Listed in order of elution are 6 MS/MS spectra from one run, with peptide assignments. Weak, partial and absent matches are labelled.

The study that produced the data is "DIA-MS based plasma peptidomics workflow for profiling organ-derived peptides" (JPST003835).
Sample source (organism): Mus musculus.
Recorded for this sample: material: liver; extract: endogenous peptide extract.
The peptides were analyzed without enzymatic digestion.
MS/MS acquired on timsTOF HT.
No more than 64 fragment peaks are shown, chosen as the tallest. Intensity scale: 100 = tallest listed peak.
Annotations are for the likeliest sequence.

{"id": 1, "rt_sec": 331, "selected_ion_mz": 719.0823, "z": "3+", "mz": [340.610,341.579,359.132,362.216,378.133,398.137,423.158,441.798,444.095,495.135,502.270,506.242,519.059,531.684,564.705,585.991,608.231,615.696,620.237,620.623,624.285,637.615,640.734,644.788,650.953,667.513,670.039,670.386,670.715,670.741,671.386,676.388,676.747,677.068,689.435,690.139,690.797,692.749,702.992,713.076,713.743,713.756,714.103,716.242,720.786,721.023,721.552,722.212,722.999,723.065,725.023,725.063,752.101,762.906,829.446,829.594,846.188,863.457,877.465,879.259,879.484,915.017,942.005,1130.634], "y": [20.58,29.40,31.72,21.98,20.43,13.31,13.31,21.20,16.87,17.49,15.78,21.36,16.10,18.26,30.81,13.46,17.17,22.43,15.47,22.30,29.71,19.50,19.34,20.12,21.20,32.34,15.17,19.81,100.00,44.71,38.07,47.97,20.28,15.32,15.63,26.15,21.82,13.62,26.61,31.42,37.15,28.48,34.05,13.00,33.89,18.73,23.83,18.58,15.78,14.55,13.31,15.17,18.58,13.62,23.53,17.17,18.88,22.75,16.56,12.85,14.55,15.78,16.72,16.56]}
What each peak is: {"y8^2": 502.27, "y15^2": 879.48, "y16^2 +A": 915.02, "b14^2": 762.91, "precursor-H2O^3": 713.08}
ID: GIRAKRAKEAAEQDVEKKK 60%
Neutral mass: 2154.225 Da

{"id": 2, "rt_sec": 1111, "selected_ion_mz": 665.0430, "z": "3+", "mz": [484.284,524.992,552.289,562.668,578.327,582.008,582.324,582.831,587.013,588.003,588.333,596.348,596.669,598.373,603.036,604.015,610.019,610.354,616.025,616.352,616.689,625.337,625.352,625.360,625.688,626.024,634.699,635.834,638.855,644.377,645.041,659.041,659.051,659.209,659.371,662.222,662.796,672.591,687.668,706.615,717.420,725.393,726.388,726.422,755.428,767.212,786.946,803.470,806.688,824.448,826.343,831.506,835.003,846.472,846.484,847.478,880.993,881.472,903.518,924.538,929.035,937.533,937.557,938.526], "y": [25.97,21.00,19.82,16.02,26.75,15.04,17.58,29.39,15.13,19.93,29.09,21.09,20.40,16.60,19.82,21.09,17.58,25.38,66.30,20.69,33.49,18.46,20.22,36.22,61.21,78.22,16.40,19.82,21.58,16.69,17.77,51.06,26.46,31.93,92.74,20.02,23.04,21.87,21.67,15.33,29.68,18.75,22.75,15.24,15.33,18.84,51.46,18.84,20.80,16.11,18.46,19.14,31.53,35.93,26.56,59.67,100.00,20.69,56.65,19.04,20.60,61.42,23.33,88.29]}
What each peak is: {"y7": 717.42, "y9^2 +HL": 484.28, "y16^2": 846.47, "b7": 726.39, "b12^2": 638.86, "b16^2": 824.45, "b17^2 +L": 880.99, "b18^2 +L": 937.53, "y12-H2O^2": 625.36, "precursor-H2O^3": 659.04, "precursor-NH3^3": 659.37}
ID: STISSHLATKHLKEGGLLT 90%
Source protein: Dihydropteridine reductase (Qdpr, Q8BVI4); Neutral mass: 1992.107 Da

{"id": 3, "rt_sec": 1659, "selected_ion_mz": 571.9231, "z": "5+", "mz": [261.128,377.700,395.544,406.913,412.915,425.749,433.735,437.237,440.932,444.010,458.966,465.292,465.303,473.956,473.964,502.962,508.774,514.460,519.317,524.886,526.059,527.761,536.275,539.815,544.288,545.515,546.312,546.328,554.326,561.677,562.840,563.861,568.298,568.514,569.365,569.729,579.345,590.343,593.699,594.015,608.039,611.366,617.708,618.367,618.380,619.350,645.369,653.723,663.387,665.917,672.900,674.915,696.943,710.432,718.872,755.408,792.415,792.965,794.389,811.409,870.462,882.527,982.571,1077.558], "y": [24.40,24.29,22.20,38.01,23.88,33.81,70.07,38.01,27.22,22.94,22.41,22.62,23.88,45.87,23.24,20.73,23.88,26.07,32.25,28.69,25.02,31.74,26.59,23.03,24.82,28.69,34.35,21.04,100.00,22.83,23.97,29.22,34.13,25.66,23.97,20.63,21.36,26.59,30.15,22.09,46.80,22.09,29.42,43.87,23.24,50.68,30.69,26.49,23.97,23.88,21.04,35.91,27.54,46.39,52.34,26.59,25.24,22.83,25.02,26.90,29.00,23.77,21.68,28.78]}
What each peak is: {"y6": 755.41, "y9 +AHN": 1077.56, "y12^2 +PYV": 718.87, "b7^2": 433.74, "b9^2 +LK": 554.33, "b10^2 +K": 618.37, "b11^2 +I": 674.92, "b12^2 +A": 710.43, "b12^3": 473.96, "b11-H2O^2": 665.92, "precursor-NH3^5": 568.51}
ID: TRVRTHDLKKIAPYVAHNFNKLFS 90%
Neutral mass: 2854.579 Da

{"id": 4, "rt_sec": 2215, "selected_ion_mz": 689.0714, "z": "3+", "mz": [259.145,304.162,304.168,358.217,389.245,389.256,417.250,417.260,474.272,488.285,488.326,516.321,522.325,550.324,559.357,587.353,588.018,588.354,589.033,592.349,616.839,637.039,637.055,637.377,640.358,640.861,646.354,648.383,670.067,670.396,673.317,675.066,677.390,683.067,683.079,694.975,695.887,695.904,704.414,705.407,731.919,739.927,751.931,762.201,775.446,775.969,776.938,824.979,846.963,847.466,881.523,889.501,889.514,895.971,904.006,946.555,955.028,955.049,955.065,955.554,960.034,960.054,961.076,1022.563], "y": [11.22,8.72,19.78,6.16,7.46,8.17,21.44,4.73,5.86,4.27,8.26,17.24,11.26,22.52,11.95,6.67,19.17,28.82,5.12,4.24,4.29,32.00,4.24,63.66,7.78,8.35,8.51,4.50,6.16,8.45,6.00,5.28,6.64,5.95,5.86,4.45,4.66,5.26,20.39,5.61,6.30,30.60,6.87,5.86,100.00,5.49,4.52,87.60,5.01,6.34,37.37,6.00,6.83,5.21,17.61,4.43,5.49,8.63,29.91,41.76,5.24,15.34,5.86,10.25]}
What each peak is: {"y10": 1022.56, "y12^2 +RT": 640.36, "y13^2 +K": 704.41, "y14^2 +A": 739.93, "y15^2 +A": 775.45, "y16^2 +V": 824.98, "y17^2 +I": 881.52, "y17^3": 588.02, "y18^2 +F": 955.05, "y18^3": 637.04, "y19^3 +V": 670.07, "b3 +GVF": 304.17, "b4 +I": 417.25, "b5 +V": 516.32, "b6 +A": 587.35, "b10^2": 522.33, "b17^2": 846.96, "b19^2 +LL": 960.05, "y13-NH3^2": 695.89, "y18-NH3^2": 946.56, "a4": 389.26, "a5": 488.33, "a6": 559.36, "precursor-H2O^3": 683.07, "y17^3 iso1": 588.35, "y18^3 iso1": 637.38, "y12^2 iso1": 640.86, "y19^3 iso1": 670.40, "b17^2 iso1": 847.47}
ID: GVFIVAAKRTPFGAYGGLLK 99%
Source protein: 3-ketoacyl-CoA thiolase, mitochondrial (Acaa2, Q8BWT1); Neutral mass: 2064.192 Da

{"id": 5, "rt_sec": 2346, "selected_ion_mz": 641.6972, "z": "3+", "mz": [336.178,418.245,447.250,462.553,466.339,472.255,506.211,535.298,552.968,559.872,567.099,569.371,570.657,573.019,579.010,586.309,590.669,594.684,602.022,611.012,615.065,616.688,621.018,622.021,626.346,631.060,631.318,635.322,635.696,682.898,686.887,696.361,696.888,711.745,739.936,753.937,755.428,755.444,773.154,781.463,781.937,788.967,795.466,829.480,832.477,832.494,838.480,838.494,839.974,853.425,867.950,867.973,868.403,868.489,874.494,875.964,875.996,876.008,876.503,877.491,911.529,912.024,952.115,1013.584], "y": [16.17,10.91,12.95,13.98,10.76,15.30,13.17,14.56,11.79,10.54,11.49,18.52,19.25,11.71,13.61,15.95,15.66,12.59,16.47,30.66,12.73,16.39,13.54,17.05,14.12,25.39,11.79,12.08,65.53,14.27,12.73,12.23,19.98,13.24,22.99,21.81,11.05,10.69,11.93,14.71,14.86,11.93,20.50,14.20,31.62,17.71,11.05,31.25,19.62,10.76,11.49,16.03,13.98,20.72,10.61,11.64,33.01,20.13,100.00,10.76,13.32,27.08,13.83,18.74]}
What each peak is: {"y6": 569.37, "y10": 1013.58, "y12^2 +HT": 626.35, "y13^2 +L": 682.90, "y15^2 +VL": 788.97, "y16^2 +S": 832.48, "y17^2 +S": 876.00, "y18^2 +A": 911.53, "b17^2": 867.97, "precursor-H2O^3": 635.70, "y18^2 iso1": 912.02}
ID: TASSVLLHTGQKMPLIGLG 99%
Neutral mass: 1922.070 Da

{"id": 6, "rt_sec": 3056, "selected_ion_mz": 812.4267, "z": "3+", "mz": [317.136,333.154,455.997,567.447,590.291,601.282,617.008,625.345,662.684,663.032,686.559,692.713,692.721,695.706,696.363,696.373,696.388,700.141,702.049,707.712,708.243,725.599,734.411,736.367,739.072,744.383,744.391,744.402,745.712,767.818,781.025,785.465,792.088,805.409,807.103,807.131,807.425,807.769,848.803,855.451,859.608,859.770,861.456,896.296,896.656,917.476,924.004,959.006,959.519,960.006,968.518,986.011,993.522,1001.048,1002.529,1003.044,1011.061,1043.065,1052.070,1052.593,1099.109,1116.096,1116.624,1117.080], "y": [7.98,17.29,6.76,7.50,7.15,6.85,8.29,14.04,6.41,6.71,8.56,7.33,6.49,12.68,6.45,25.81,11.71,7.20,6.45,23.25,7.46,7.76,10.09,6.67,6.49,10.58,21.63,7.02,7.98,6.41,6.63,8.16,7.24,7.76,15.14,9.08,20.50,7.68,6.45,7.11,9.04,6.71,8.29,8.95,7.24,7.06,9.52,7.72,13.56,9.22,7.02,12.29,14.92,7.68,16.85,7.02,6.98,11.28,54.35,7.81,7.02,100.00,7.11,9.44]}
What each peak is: {"y2 +QW": 333.15, "y5 +ASV": 590.29, "y14^2": 861.46, "y16^2 +TL": 968.52, "b6": 601.28, "b17^2": 959.01, "b18^2 +S": 1002.53, "b19^2 +V": 1052.07, "b20^2 +Q": 1116.10, "y16-H2O^2": 959.52, "y16-NH3^2": 960.01, "b7-H2O": 696.36, "b18-H2O^2": 993.52, "b19-H2O^2": 1043.07}
ID: DPTSVTLKPM[Oxidation]EIRTFLASVQW 90%
Source protein: Lysosomal alpha-mannosidase (Man2b1, O09159); Neutral mass: 2434.258 Da